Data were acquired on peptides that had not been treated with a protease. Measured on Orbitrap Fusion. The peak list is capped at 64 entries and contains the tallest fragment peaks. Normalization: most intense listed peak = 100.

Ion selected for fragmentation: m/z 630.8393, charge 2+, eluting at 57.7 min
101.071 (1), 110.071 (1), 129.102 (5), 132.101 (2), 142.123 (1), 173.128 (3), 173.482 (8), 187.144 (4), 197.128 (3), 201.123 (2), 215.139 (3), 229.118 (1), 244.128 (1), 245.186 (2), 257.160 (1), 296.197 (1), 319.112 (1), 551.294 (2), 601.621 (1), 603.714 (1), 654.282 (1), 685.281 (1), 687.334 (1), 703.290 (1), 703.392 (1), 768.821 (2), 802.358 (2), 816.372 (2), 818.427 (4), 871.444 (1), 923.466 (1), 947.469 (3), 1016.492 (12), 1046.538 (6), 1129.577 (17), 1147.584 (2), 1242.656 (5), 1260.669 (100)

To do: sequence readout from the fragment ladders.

Precursor neutral mass is 1259.664 Da (m/z 630.8393, charge state 2+).

The y-ion series, read from the C-terminus, with a start of 19.018 (water plus a proton):
y1 132.101: +113.083 = L/I
y2 245.186: +113.085 = L/I
y? 703.392: +458.206 = residues left unassigned
y? 818.427: +115.035 = D
y? 947.469: +129.042 = E
y? 1046.538: +99.069 = V
y? 1147.584: +101.046 = T
How far from the last y ion to MH+? 113.09 = L/I

b ions, from the N-terminus, starting at a proton (1.007):
b2 215.139: +214.132 = a gap consistent with L/I + T
b? 1016.492: +801.353 = residues left unassigned
b? 1129.577: +113.085 = L/I
What remains between the final b ion and the whole peptide (MH+, less water)? 113.08 = L/I

These singly charged ions give only part of the sequence: LTVED[gap 458.206]LL. L is written for L/I.

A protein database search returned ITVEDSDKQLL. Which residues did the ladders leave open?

- SDKQ: calculated 458.213, observed 458.206
The whole peptide comes to 1259.661 Da, against 1259.664 measured.

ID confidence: 99%
Peak annotations: prec 1260.67, b10 1129.58, b9 1016.49, y9 1046.54, a2 187.14, y7 818.43, b2 215.14, b2-H2O 197.13, y8 947.47, y10 1147.58, y1 132.10, y2 245.19, y6 703.39, immonium Q 101.07, b3-H2O 296.20